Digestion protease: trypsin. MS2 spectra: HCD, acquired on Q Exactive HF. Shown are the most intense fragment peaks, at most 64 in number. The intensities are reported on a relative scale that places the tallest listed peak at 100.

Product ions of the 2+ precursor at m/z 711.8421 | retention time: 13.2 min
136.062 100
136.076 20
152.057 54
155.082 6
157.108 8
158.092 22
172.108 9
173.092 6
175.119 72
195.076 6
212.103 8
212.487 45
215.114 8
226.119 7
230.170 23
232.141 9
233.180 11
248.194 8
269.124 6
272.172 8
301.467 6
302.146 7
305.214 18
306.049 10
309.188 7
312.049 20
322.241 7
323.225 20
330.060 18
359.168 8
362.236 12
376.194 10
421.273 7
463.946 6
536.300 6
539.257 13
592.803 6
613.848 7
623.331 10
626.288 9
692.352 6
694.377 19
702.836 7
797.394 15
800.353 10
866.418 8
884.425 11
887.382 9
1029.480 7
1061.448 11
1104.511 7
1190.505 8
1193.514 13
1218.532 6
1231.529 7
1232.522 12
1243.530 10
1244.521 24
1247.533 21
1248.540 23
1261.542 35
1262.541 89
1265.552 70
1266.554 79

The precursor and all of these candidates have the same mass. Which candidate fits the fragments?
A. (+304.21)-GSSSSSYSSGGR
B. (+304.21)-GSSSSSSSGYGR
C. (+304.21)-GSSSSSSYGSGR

The answer is C, (+304.21)-GSSSSSSYGSGR.

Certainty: 0.99
Fragment ions: 136.076 [imm. Y], 157.108 [y1-H2O], 158.092 [y1-NH3], 175.119 [y1], 215.114 [y2-NH3], 232.141 [y2], 302.146 [y3-NH3], 305.214 [intact tag], 359.168 [y4-NH3], 362.236 [b1], 376.194 [y4], 421.273 [a2], 536.300 [b3], 539.257 [y5], 623.331 [b4], 626.288 [y6], 692.352 [b5-H2O], 702.836 [precursor-H2O^2+], 797.394 [b6], 800.353 [y8], 866.418 [b7-H2O], 884.425 [b7], 887.382 [y9], 1029.480 [b8-H2O], 1061.448 [y11], 1104.511 [b9]